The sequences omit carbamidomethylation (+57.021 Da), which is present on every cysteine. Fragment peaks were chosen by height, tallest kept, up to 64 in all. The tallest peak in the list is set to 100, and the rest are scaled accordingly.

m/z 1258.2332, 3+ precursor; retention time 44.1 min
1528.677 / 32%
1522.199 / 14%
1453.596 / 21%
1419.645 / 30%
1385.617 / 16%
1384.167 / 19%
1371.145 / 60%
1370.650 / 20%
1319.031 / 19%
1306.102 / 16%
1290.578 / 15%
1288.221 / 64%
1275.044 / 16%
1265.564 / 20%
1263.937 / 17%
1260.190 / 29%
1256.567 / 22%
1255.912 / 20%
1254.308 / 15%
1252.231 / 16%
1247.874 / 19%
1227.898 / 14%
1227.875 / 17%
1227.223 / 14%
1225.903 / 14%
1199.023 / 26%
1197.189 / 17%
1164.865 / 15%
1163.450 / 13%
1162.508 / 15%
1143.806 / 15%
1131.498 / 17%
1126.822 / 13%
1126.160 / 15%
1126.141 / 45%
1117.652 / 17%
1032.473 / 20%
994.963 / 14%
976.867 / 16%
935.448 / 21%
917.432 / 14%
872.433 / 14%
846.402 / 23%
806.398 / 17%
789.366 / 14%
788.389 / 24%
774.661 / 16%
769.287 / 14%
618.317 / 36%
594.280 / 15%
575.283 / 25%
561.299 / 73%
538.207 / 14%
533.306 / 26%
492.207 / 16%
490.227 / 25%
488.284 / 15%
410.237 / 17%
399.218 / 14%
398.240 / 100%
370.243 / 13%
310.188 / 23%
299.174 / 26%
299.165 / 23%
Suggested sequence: AINVYGTSEPSQESELTTVGEKPEEPKDEVEVS[+79.9663]D, 0.20; or AINVYGTSEPSQESELTT[+79.9663]VGEKPEEPKDEVEVSD, 0.10; or AINVYGTSEPSQES[+79.9663]ELTTVGEKPEEPKDEVEVSD, 0.10; or AINVYGTSEPSQESELT[+79.9663]TVGEKPEEPKDEVEVSD, 0.05
Measured neutral mass: 3771.678 Da
Fragment ions under the best match:
| m/z | ion |
|---|---|
| 398.240 | b4+ |
| 561.299 | b5+ |
| 1371.145 | y25-H3PO4++ isotope |
| 618.317 | b6+ |
| 1419.645 | y25++ |
| 533.306 | a5+ |
| 1199.023 | y21++ |
| 299.174 | b3+ |
| 788.389 | b8-H2O+ |
| 935.448 | b9+ |
| 1370.650 | y25-H3PO4++ |
| 806.398 | b8+ |
| 1252.231 | parent-H2O+++ |
| 917.432 | b9-H2O+ |
| 789.366 | b8-NH3+ |
| 370.243 | a4+ |

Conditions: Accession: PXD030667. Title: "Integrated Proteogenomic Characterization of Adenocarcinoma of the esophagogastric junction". Sample source (organism): Homo sapiens. Enzymatic digestion was performed using trypsin. MS instrument: autoflex.